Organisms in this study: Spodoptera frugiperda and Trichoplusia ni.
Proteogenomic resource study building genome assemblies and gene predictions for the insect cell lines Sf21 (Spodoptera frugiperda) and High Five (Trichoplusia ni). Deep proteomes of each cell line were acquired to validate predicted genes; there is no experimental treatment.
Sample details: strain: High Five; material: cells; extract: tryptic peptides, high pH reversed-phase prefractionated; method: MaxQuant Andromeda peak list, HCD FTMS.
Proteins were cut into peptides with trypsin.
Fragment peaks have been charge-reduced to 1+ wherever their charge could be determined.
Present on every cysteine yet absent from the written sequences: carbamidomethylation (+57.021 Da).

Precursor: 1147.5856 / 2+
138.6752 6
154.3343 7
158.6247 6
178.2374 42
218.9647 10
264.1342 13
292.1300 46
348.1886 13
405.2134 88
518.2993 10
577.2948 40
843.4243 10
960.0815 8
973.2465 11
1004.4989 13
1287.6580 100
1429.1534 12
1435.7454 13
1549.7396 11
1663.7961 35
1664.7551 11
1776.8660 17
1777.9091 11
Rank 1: QYLILNDFPSVNEAITQNSK
Probability: 0.90
Modified residues: none; Cleavages seen: 9 of 19; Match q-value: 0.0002; Neutral mass: 2293.157 Da; Order not fixed by the main ion series: Q1-Y2, D7-F8, P9-V11, N12-I15, T16-Q17, N18-K20
Matched peaks: y3 = 348.1886, y5 = 577.2948, y9 = 1004.4989, y12 = 1287.6580, y14 = 1549.7396, y15 = 1663.7961, y16 = 1776.8660, b2 = 292.1300, b3 = 405.2134, b4 = 518.2993, b7-NH3 = 843.4243, a2 = 264.1342